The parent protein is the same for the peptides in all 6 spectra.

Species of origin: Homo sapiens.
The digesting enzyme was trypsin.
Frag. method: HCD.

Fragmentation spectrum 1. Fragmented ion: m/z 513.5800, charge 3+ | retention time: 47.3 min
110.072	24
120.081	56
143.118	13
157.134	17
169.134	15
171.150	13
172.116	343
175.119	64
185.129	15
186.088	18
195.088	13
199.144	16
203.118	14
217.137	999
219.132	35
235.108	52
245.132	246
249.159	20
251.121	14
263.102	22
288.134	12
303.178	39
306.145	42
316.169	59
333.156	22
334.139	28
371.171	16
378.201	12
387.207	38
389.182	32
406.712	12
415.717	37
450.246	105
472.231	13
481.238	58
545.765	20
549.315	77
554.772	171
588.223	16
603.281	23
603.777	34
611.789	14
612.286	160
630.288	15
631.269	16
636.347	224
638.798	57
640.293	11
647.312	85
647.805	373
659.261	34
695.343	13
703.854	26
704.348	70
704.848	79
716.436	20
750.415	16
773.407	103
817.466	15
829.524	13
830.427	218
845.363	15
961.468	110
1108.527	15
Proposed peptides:
- MLAN(+0.98)FMGHSVFQR (0.99)
Explained peaks: Imm-H 110.072 | Imm-F 120.081 | internal LA-CO 157.134 | y1 175.119 | internal LA 185.129 | internal GH 195.088 | a2 217.137 | internal N(+0.98)F-CO 235.108 | b2 245.132 | internal N(+0.98)F 263.102 | y2 303.178 | b3 316.169 | internal AN(+0.98)F 334.139 | y6-H2O^2+ 378.201 | y6^2+ 387.207 | y7-H2O^2+ 406.712 | y7^2+ 415.717 | y3 450.246 | y8-H2O^2+ 472.231 | y8^2+ 481.238 | y9-H2O^2+ 545.765 | y4 549.315 | y9^2+ 554.772 | y10-H2O^2+ 603.281 | y10-NH3^2+ 603.777 | y10^2+ 612.286 | y5 636.347 | y11-H2O^2+ 638.798 | y11^2+ 647.805 | y12-H2O^2+ 695.343 | y12^2+ 704.348 | y12^2+ isotope 704.848 | y6 773.407 | y7 830.427 | y8 961.468 | y9 1108.527

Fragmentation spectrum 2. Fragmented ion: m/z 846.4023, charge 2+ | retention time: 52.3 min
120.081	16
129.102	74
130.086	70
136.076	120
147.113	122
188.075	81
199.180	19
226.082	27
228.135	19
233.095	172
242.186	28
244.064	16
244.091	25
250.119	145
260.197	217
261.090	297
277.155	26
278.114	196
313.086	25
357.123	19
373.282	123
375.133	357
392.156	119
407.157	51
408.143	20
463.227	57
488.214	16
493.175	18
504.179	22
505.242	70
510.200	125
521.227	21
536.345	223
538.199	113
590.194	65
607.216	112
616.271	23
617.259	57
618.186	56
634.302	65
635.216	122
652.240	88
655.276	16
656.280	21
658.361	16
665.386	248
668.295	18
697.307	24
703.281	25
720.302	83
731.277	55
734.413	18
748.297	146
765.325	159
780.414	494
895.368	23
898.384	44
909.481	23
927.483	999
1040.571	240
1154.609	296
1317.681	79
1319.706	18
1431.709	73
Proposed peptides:
- MENYNIFN(+0.98)EYILK (0.99)
Explained peaks: Imm-F 120.081 | y1-H2O 129.102 | y1-NH3 130.086 | Imm-Y 136.076 | y1 147.113 | internal EN-H2O 226.082 | internal NI 228.135 | a2 233.095 | y2-H2O 242.186 | internal EN 244.091 | internal NY-CO 250.119 | y2 260.197 | b2 261.090 | internal YI 277.155 | internal NY 278.114 | b3-H2O 357.123 | y3 373.282 | b3 375.133 | internal NYN 392.156 | internal ENY 407.157 | internal N(+0.98)EY 408.143 | internal NYNI 505.242 | a4 510.200 | internal N(+0.98)EYI 521.227 | y4 536.345 | b4 538.199 | b5-NH3 635.216 | b5 652.240 | y5 665.386 | b6-NH3 748.297 | b6 765.325 | y6 780.414 | b7-NH3 895.368 | y7-H2O 909.481 | y7 927.483 | y8 1040.571 | y9 1154.609 | y10 1317.681 | y11 1431.709

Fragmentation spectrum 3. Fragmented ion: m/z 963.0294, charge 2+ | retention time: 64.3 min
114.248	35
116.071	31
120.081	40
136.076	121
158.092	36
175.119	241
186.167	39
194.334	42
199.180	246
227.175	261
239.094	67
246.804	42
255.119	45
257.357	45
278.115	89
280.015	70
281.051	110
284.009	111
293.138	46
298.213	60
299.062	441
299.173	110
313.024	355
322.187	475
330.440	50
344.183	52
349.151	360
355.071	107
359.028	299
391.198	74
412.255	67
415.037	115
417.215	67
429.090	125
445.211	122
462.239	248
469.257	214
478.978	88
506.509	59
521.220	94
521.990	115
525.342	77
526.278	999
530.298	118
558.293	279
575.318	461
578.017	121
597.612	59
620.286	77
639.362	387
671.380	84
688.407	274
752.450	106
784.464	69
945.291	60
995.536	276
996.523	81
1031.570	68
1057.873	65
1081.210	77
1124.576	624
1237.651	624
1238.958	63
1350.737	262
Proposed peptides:
- IIYNALIENELLGFFR (0.99)
Explained peaks: Imm-F 120.081 | Imm-Y 136.076 | y1-NH3 158.092 | y1 175.119 | a2 199.180 | b2 227.175 | internal YN 278.115 | internal ALI 298.213 | internal NAL 299.173 | y2 322.187 | internal YNA 349.151 | internal IYN 391.198 | internal NALI 412.255 | y3 469.257 | y4 526.278 | b5-NH3 558.293 | b5 575.318 | y5 639.362 | b6-NH3 671.380 | b6 688.407 | y6 752.450 | b7-NH3 784.464 | y8 995.536 | y9 1124.576 | y10 1237.651 | y11 1350.737

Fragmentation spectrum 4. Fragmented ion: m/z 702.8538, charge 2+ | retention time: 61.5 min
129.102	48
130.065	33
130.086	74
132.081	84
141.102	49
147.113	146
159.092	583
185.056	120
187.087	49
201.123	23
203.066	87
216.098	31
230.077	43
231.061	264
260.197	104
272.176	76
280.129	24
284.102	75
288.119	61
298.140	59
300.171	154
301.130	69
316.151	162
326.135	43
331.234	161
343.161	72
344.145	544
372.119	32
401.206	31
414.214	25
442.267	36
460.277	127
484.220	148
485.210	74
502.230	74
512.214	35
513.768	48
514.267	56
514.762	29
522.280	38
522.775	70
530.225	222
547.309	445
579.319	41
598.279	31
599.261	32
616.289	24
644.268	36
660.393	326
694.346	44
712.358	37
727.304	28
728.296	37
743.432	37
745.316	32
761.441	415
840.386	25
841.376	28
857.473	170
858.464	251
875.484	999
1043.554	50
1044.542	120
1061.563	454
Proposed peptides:
- N(+0.98)DLWNTLSEALK (0.99)
Explained peaks: y1-H2O 129.102 | y1-NH3 130.086 | y1 147.113 | Imm-W 159.092 | internal LS 201.123 | a2 203.066 | internal NT 216.098 | b2 231.061 | y2 260.197 | internal LW-CO 272.176 | internal SEA 288.119 | internal LW 300.171 | internal WN 301.130 | a3 316.151 | b3-H2O 326.135 | y3 331.234 | b3 344.145 | internal LSEA 401.206 | internal LWN 414.214 | y4-H2O 442.267 | y4 460.277 | a4 502.230 | b4-H2O 512.214 | y9-H2O^2+ 522.280 | y9-NH3^2+ 522.775 | b4 530.225 | y5 547.309 | y10-NH3^2+ 579.319 | b5 644.268 | y6 660.393 | precursor-NH3^2+ 694.346 | b6-H2O 727.304 | b6-NH3 728.296 | y7-H2O 743.432 | b6 745.316 | y7 761.441 | b7-H2O 840.386 | b7-NH3 841.376 | y8-H2O 857.473 | y8-NH3 858.464 | y8 875.484 | y9-H2O 1043.554 | y9-NH3 1044.542 | y9 1061.563

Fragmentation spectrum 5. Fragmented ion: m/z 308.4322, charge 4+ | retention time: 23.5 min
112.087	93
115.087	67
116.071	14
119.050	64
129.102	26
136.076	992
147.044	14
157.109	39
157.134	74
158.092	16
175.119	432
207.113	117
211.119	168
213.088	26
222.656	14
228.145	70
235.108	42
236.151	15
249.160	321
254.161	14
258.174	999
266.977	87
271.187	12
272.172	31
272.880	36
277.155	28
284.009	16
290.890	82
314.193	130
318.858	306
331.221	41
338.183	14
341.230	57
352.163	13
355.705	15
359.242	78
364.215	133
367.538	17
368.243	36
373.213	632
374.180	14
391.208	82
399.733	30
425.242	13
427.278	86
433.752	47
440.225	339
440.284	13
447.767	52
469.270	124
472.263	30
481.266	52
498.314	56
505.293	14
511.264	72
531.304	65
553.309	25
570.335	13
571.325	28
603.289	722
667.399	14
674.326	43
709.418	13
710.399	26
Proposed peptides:
- LYARPDAIRR (0.99)
Explained peaks: Imm-R-NH3 112.087 | Imm-Y 136.076 | y1-H2O 157.109 | y1-NH3 158.092 | y1 175.119 | internal YA-CO 207.113 | internal PD 213.088 | y3^2+ 222.656 | internal AR 228.145 | internal YA 235.108 | a2 249.160 | internal RP 254.161 | y4^2+ 258.174 | b2 277.155 | y2-NH3 314.193 | y8^3+ 318.858 | y2 331.221 | internal AIR 341.230 | y6-NH3^2+ 355.705 | y6^2+ 364.215 | y9^3+ 373.213 | internal YAR 391.208 | y3-NH3 427.278 | y7-NH3^2+ 433.752 | internal ARPD 440.225 | y8-NH3^2+ 469.270 | y4-NH3 498.314 | internal PDAIR 553.309 | y6-H2O 709.418 | y6-NH3 710.399

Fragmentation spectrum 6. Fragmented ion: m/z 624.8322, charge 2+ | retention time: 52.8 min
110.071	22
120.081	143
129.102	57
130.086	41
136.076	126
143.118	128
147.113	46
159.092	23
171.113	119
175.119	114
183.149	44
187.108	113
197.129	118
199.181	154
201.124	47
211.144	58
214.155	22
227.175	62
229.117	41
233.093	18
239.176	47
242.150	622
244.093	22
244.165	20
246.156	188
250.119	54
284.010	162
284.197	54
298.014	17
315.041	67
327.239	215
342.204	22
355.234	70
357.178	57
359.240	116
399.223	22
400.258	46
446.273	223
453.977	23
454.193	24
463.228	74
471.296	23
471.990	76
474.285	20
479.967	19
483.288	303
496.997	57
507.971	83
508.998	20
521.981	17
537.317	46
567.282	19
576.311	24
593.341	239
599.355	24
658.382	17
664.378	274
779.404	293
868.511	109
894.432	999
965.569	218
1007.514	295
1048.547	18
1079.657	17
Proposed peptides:
- AGLIDDAFSLAR (0.99)
Explained peaks: Imm-F 120.081 | internal GL-CO 143.118 | internal GL 171.113 | y1 175.119 | internal LI-CO 199.181 | internal SL 201.124 | a3 214.155 | internal LI 227.175 | internal ID 229.117 | b3 242.150 | y2 246.156 | internal GLI 284.197 | a4 327.239 | internal LID 342.204 | b4 355.234 | y3 359.240 | internal GLID 399.223 | y4 446.273 | b6-H2O 567.282 | y5-NH3 576.311 | y5 593.341 | y6 664.378 | y7 779.404 | y8 894.432 | y9 1007.514

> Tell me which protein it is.
Thyrotropin-releasing hormone-degrading ectoenzyme (TRHDE, Q9UKU6).

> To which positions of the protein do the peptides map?
IIYNALIENELLGFFR (280-295), LYARPDAIRR (399-408), MLANFMGHSVFQR (581-593), NDLWNTLSEALK (610-621), AGLIDDAFSLAR (763-774), MENYNIFNEYILK (816-828).

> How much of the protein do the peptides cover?
The coverage comes to 76 of 1069 residues, or 7%.